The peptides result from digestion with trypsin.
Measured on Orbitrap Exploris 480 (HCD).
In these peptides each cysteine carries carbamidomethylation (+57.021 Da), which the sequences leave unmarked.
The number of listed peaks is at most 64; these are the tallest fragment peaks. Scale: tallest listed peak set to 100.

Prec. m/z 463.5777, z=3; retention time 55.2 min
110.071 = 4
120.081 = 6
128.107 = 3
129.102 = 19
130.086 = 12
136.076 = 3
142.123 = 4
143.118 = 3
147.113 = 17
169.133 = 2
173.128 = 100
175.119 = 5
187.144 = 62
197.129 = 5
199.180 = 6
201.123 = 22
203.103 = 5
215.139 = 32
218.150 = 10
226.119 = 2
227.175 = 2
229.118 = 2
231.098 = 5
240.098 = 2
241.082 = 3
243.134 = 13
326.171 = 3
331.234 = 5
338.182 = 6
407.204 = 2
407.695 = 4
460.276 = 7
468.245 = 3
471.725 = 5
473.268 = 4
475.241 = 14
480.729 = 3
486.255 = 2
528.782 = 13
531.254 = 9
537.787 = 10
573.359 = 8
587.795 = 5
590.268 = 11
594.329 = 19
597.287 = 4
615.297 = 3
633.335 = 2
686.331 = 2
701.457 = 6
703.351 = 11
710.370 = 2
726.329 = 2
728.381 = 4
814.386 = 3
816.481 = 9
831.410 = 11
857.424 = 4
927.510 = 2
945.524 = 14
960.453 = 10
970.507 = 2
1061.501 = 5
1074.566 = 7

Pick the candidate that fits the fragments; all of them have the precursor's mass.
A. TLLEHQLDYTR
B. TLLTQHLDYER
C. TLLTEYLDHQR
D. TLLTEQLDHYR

Best fit: D
How many b and y ions match? 6 for A, 7 for B, 8 for C and 12 for D.

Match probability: 99%
Assignments:
a2 187.144
b2 215.139
y3 475.241
y4 590.268
y6 831.410
y5 703.351
y7 960.453
y8++ 531.254
y2 338.182
y8 1061.501
y9++ 587.795
b2-H2O 197.129
y1 175.119
y7-H2O++ 471.725
y6-NH3++ 407.695
H immonium 110.071
Y immonium 136.076
y6-NH3 814.386
y7++ 480.729
y6-H2O++ 407.204
y5-NH3 686.331
Another precursor seems to contribute: SLLEEDKIELAK, 3+, precursor 463.26. Ions: y1 147.113, b2 201.123, y2 218.150, y3 331.234, y4 460.276, y5 573.359, y6 701.457, y7 816.481, y8 945.524, y9 1074.566